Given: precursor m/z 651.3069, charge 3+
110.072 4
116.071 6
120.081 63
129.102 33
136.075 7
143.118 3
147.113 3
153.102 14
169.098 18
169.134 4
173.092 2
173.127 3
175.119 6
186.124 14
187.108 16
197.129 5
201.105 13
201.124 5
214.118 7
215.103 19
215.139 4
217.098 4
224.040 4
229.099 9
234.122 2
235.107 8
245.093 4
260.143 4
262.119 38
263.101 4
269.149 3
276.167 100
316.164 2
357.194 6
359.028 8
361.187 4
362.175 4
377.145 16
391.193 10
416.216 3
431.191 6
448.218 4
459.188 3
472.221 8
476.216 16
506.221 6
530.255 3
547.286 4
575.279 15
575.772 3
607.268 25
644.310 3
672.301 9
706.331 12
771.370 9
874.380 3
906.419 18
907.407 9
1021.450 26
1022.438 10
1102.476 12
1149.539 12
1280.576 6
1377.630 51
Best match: VDFNVPMKDGE[+14.0157]VTDDTR
Assignment confidence: 0.85
Other possibilities: something unlisted (confidence 0.15)
Molecular formula: C82H130N22O31S
Precursor mass error: -0.2 ppm
Share of listed intensity explained: 76%
From protein: Phosphoglycerate kinase (pgk, P40924)
Protein positions: 20-36
Precursor neutral mass: 1950.899 Da
Fragment ions:
110.072 4 ?
116.071 6 ?
120.081 63 F immonium
129.102 33 ?
136.075 7 ?
143.118 3 ?
147.113 3 ?
153.102 14 ?
169.098 18 ?
169.134 4 VP-28 internal
173.092 2 ?
173.127 3 VT-28 internal
175.119 6 y1
186.124 14 NV-28 internal
187.108 16 a2
197.129 5 VP internal
201.105 13 PM-28 internal
201.124 5 VT internal
214.118 7 NV internal
215.103 19 b2
215.139 4 ?
217.098 4 ?
224.040 4 ?
229.099 9 PM internal
234.122 2 FN-28 internal
235.107 8 DF-28 internal
245.093 4 ?
260.143 4 MK internal
262.119 38 FN internal
263.101 4 DF internal
269.149 3 ?
276.167 100 y2
316.164 2 ?
357.194 6 PMK internal
359.028 8 ?
361.187 4 FNV internal
362.175 4 b3
377.145 16 DFN internal
391.193 10 y3
416.216 3 ?
431.191 6 ?
448.218 4 a4
459.188 3 b4-17
472.221 8 PMKD internal
476.216 16 b4
506.221 6 y4
530.255 3 ?
547.286 4 a5
575.279 15 b5
575.772 3 ?
607.268 25 y5
644.310 3 ?
672.301 9 PMKDGE[+14.0157] internal
706.331 12 y6
771.370 9 ?
874.380 3 ?
906.419 18 y8
907.407 9 ?
1021.450 26 y9
1022.438 10 ?
1102.476 12 ?
1149.539 12 y10
1280.576 6 y11
1377.630 51 y12

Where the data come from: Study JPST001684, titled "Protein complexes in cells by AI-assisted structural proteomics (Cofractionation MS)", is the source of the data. The sample was sourced from Bacillus subtilis subsp. subtilis str. 168. Sample conditions: strain: 168. For digestion, trypsin was used. Acquisition was done on Q Exactive.